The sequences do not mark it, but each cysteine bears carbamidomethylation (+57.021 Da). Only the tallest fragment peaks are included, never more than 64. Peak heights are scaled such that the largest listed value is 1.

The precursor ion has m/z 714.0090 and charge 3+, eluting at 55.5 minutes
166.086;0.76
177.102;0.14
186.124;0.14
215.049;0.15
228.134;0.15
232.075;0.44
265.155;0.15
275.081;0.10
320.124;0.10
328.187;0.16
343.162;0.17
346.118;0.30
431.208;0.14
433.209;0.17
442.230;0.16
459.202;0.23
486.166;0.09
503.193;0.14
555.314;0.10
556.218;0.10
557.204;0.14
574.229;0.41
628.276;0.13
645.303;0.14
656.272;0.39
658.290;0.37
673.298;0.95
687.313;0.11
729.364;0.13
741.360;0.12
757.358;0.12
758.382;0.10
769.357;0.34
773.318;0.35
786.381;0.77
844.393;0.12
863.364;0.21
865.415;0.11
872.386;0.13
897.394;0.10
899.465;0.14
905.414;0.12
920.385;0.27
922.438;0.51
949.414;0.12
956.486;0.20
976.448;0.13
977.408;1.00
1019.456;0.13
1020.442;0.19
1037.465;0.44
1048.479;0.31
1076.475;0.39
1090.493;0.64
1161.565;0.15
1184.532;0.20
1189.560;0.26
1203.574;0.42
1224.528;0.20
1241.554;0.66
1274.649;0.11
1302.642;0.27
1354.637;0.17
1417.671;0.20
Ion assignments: 673.298 -> b6+; 786.381 -> b7+; 166.086 -> y1+; 1241.554 -> y11+; 922.438 -> y8+; 1037.465 -> y9+; 232.075 -> b2+; 574.229 -> b5+; 656.272 -> b6-NH3+; 769.357 -> b7-NH3+; 346.118 -> b3+; 459.202 -> b4+; 1224.528 -> y11-NH3+; 1184.532 -> y10+; 956.486 -> b9+; 1020.442 -> y9-NH3+; 343.162 -> internal NLD; 1354.637 -> y12+; 433.209 -> y7++; 328.187 -> internal LDV; 442.230 -> internal NLDV; 265.155 -> y2+; 228.134 -> internal NL; 503.193 -> internal CNLD; 431.208 -> a4+; 557.204 -> b5-NH3+; 645.303 -> a6+; 899.465 -> b8+; 1019.456 -> y9-H2O+; 905.414 -> y8-NH3+; 865.415 -> y7+; 556.218 -> b5-H2O+; 320.124 -> internal GFD; 275.081 -> internal CN; 758.382 -> a7+
Match: ACNLDVILGFDGSRDQNVF [high]
PTMs: only the fixed ones; Chemical formula: C92H142N26O31S; Monoisotopic mass: 2139.0055 Da; Mass error: -0.2 ppm; Explained intensity: 58%; Bond coverage: 13 of 18; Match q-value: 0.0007; Protein match: Collagen alpha-3(VI) chain (COL6A3, P12111); Cleavage: one end was not made by the enzyme; Order not shown by the fragments: A1-C2, S13-N17

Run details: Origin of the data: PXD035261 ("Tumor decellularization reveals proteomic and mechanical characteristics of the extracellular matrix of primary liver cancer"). Species: Homo sapiens. The peptides come from proteins digested with trypsin. Fragment spectra were generated by HCD and measured on Orbitrap Fusion Lumos.